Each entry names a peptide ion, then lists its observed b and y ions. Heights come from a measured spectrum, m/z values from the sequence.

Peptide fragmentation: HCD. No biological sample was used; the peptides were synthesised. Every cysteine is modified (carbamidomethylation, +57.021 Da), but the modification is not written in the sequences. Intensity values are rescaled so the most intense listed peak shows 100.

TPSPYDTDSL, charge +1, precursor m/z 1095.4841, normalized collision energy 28
(199.108,27) [b2];
(286.140,11) [b3];
(661.283,48) [b6];
(713.299,12) [y6];
(810.352,100) [y7];
(877.357,23) [b8];
(897.384,14) [y8];
(994.436,22) [y9]

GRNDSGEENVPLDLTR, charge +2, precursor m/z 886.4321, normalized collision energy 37
(175.119,91) [y1];
(276.167,23) [y2];
(389.251,100) [y3];
(423.173,20) [b8++];
(443.200,48) [b4];
(504.278,24) [y4];
(714.414,81) [y6];
(959.381,33) [b9];
(1058.450,33) [b10];
(1329.664,38) [y12];
(1383.614,50) [b13]

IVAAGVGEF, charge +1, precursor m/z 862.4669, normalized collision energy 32
(166.086,26) [y1];
(213.160,66) [b2];
(284.197,86) [b3];
(295.129,9) [y2];
(352.150,25) [y3];
(355.234,13) [b4];
(412.255,100) [b5];
(451.219,11) [y4];
(508.240,11) [y5];
(511.324,14) [b6];
(568.345,6) [b7];
(579.277,14) [y6];
(650.314,7) [y7];
(697.388,3) [b8];
(749.383,1) [y8]

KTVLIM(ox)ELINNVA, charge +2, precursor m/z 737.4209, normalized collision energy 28
(189.123,13) [y2];
(230.150,4) [b2];
(303.166,4) [y3];
(329.218,9) [b3];
(351.715,1) [b6++];
(416.236,6) [b7++];
(417.209,6) [y4];
(442.302,17) [b4];
(472.778,15) [b8++];
(529.320,10) [b9++];
(530.293,4) [y5];
(555.386,37) [b5];
(586.341,18) [b10++];
(643.363,100) [b11++];
(692.897,64) [b12++];
(702.422,10) [b6];
(772.420,1) [y7];
(831.464,12) [b7];
(919.455,2) [y8];
(944.549,31) [b8];
(1057.633,38) [b9];
(1171.676,13) [b10];
(1285.718,6) [b11]

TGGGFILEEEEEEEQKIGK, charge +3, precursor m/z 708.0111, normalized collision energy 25
(147.113,11) [y1];
(159.076,48) [b2];
(204.134,19) [y2];
(216.098,11) [b3];
(273.119,13) [b4];
(317.218,7) [y3];
(420.188,25) [b5];
(445.313,6) [y4];
(533.272,15) [b6];
(545.275,9) [y9++];
(674.317,16) [y11++];
(738.839,23) [y12++];
(795.381,73) [y13++];
(831.457,8) [y7];
(851.923,73) [y14++];
(925.457,28) [y15++];
(953.968,25) [y16++];
(982.478,100) [y17++];
(1010.989,57) [y18++]

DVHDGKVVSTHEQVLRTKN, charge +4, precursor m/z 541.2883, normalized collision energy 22
(133.061,22) [y1];
(215.103,11) [b2];
(352.162,13) [b3];
(362.203,5) [y3];
(376.190,16) [b7++];
(425.725,15) [b8++];
(429.761,6) [y7++];
(438.237,6) [y11+++];
(467.188,21) [b4];
(471.260,11) [y12+++];
(478.232,8) [b13+++];
(494.283,11) [y8++];
(504.283,25) [y13+++];
(511.255,9) [b14+++];
(519.764,7) [b10++];
(562.812,10) [y9++];
(565.988,56) [y15+++];
(588.294,9) [b11++];
(604.331,33) [y16+++];
(613.336,10) [y10++];
(650.017,100) [y17+++];
(652.305,19) [b6];
(656.852,46) [y11++];
(677.364,30) [b18+++];
(706.386,19) [y12++];
(755.920,12) [y13++]

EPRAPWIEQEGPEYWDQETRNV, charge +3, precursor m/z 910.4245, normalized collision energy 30
(227.103,34) [b2];
(232.129,11) [y2];
(388.230,18) [y3];
(454.241,10) [b4];
(489.278,44) [y4];
(618.321,31) [y5];
(647.315,9) [b11++];
(718.826,36) [y11++];
(737.373,39) [b6];
(746.379,60) [y6];
(850.457,67) [b7];
(861.406,96) [y7];
(979.500,59) [b8];
(1047.485,100) [y8];
(1107.558,35) [b9];
(1210.549,47) [y9];
(1236.601,47) [b10];
(1293.622,37) [b11];
(1436.644,37) [y11];
(1493.666,38) [y12];
(1622.708,12) [y13]